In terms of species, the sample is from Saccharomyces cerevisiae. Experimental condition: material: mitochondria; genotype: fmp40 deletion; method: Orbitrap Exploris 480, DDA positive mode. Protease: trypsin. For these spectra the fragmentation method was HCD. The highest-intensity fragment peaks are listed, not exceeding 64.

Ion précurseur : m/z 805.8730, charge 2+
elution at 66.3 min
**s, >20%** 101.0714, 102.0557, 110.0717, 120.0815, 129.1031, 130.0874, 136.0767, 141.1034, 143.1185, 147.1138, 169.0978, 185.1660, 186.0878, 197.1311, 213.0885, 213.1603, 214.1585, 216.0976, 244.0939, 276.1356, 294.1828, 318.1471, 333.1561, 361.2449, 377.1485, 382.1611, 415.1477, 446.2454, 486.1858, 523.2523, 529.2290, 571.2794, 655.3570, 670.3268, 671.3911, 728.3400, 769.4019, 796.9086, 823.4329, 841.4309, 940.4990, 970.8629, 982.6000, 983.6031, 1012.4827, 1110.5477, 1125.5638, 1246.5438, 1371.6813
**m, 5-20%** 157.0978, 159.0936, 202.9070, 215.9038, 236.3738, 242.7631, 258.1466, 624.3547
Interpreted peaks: {"147.1138": "y1", "294.1828": "y2", "523.2523": "y4", "670.3268": "y5", "769.4019": "y6", "1012.4827": "y8", "1125.5638": "y9", "169.0978": "b2", "486.1858": "b5", "129.1031": "y1-H2O", "130.0874": "y1-NH3", "141.1034": "a2", "377.1485": "int(FND)", "415.1477": "int(PDSD)", "102.0557": "imm(E)", "120.0815": "imm(F)"}
Rank 1: APDSDINEVFNDFK 99%
Formula: C71H103N17O26
Mass error: +3.4 ppm
Explained intensity: 35%
Backbone bonds with an ion: 8 of 13
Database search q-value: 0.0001
From protein: Meiotic sister-chromatid recombination protein 6, mitochondrial (MSC6, Q08818)
Protein positions: 70-83
Protein's organism: Saccharomyces cerevisiae
Precursor neutral mass: 1609.731 Da
Order not shown by the fragments: A1-P2, D3-D5, N7-E8, N11-D12